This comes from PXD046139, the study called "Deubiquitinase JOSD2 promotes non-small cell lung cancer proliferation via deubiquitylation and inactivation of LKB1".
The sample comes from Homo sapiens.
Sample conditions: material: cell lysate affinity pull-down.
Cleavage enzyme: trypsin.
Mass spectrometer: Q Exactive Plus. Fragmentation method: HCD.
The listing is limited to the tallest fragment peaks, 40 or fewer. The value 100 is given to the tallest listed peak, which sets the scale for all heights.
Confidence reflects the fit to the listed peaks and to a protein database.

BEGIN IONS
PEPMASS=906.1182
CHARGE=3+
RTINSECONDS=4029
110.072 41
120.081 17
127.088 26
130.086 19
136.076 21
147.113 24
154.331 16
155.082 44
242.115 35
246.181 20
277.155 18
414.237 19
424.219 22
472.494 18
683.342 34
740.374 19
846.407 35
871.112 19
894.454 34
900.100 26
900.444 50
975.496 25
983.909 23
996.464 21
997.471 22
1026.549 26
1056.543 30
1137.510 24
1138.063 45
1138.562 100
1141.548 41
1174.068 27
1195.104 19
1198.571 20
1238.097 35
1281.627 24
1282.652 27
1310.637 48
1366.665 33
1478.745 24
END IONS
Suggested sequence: PGSSLYYEVEILSHDSTSQLYTVK, 90%
Mods: none
Formula: C122H186N28O42
Calculated monoisotopic mass: 2715.3279 Da
Precursor error: +1.8 ppm
Bond coverage: 10 of 23
From protein: Delta(14)-sterol reductase LBR (LBR, Q14739)
Species: Homo sapiens
Observed mass: 2715.333 Da
Annotated peaks:
mz,ion
110.07,Imm-H
127.09,a2+
130.09,y1-NH3+
136.08,Imm-Y
147.11,y1+
155.08,b2+
242.12,b3+
246.18,y2+
277.16,int(LY)
424.22,b5-H2O+
683.34,y12++
900.10,prec-H2O+++
900.44,prec-NH3+++
996.46,b9+
997.47,b9+ 13C
1026.55,y9+
1056.54,y18++
1138.06,y19++
1138.56,y19++ 13C
1238.10,y21++
1281.63,y22++
1478.75,y13+